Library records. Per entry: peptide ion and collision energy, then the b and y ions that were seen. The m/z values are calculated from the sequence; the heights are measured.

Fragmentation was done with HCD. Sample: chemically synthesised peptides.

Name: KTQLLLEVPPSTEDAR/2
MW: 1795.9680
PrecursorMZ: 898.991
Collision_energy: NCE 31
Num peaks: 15
175.119 30 y1
246.156 202 y2
361.183 21 y3
471.293 37 b4
584.377 142 b5
697.461 70 b6
775.358 57 y7
826.503 103 b7
872.411 999 y8
925.572 232 b8
971.479 250 y9
1100.522 233 y10
1213.606 283 y11
1326.690 115 y12
1439.774 26 y13

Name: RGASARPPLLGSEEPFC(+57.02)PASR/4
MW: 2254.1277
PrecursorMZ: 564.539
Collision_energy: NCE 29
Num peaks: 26
175.119 36 y1
215.624 42 y4^2
262.151 25 y2
295.639 36 y5^2
333.188 18 y3
369.174 10 y6^2
417.700 175 y7^2
430.241 406 y4
453.767 36 b9^2
474.588 13 b14^3
506.939 6 b15^3
510.309 39 b10^2
538.820 45 b11^2
582.336 65 b12^2
590.271 259 y5
599.337 7 b6
609.305 20 b17^3
646.857 343 b13^2
711.378 999 b14^2
737.340 87 y6
759.905 25 b15^2
833.439 245 b16^2
834.393 151 y7
913.454 22 b17^2
942.475 9 y17^2
963.435 9 y8

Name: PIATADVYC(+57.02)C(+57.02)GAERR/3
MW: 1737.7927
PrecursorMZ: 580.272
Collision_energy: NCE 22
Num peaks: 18
166.114 17 y2^2
175.119 2 y1
211.144 136 b2
282.181 41 b3
331.220 4 y2
383.229 11 b4
454.266 4 b5
454.695 2 y7^2
536.227 7 y8^2
569.293 11 b6
585.761 49 y9^2
643.274 39 y10^2
678.793 66 y11^2
729.317 150 y12^2
764.835 999 y13^2
782.848 2 b14^2
821.377 146 y14^2
1408.587 4 b13

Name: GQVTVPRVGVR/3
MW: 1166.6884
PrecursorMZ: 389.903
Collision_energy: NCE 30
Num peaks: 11
175.119 125 y1
186.087 289 b2
285.156 12 b3
293.693 3 y5^2
331.209 12 y3
342.219 292 y6^2
391.753 126 y7^2
430.277 27 y4
442.277 840 y8^2
491.811 999 y9^2
683.431 35 y6

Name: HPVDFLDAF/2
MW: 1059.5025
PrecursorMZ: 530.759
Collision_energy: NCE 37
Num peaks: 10
166.086 999 y1
235.119 382 b2
237.123 176 y2
334.187 64 b3
355.187 5 b6^2
449.214 157 b4
596.283 530 b5
709.367 105 b6
824.394 250 b7
895.431 46 b8

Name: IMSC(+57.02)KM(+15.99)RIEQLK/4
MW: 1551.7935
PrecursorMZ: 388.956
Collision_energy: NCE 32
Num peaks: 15
147.113 999 y1
245.132 32 b2
260.197 247 y2
388.255 67 y3
393.745 72 y6^2
407.886 34 y9^3
436.897 195 y10^3
467.263 146 y7^2
480.577 123 y11^3
531.310 152 y8^2
611.326 239 y9^2
630.382 59 y5
647.309 65 b10^2
654.842 540 y10^2
933.519 35 y7

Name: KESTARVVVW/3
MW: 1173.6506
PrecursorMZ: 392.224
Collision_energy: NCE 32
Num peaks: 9
205.097 999 y1
258.145 189 b2
337.185 629 b6^2
386.719 446 b7^2
436.253 664 b8^2
485.788 104 b9^2
673.363 171 b6
772.431 226 b7
871.500 518 b8